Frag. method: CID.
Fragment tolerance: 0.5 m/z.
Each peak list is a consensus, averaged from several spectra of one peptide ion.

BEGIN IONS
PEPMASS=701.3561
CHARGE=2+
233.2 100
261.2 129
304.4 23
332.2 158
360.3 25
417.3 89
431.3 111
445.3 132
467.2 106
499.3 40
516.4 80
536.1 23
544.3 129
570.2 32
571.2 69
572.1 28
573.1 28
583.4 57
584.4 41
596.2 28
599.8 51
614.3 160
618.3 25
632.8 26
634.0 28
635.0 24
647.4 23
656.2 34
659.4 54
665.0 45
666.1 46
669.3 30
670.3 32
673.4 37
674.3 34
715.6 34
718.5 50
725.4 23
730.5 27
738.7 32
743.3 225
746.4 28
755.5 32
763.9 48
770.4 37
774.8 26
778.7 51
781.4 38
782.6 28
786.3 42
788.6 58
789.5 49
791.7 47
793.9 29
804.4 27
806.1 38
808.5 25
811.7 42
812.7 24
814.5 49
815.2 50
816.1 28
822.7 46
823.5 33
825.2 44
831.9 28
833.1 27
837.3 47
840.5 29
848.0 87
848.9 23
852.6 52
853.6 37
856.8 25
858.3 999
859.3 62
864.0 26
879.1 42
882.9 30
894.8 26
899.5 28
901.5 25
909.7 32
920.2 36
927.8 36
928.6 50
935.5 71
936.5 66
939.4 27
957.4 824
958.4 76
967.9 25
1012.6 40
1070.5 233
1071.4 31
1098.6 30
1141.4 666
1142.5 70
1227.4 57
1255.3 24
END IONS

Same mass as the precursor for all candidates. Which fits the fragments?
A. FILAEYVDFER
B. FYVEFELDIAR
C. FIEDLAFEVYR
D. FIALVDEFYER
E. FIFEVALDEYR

Select D (FIALVDEFYER).

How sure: firm, 99%
Ions assigned: {"y3": 467.2, "y4": 614.3, "y5": 743.3, "y6": 858.3, "y7": 957.4, "y8": 1070.5, "y9": 1141.4, "b2": 261.2, "b3": 332.2, "b4": 445.3, "b5": 544.3, "b6": 659.4, "b8": 935.5, "b9": 1098.6, "y5-H2O": 725.4, "y7-H2O": 939.4, "b7-H2O": 770.4, "a2": 233.2, "a4": 417.3, "a5": 516.4, "y6 iso1": 859.3, "y7 iso1": 958.4, "y8 iso1": 1071.4, "y9 iso1": 1142.5}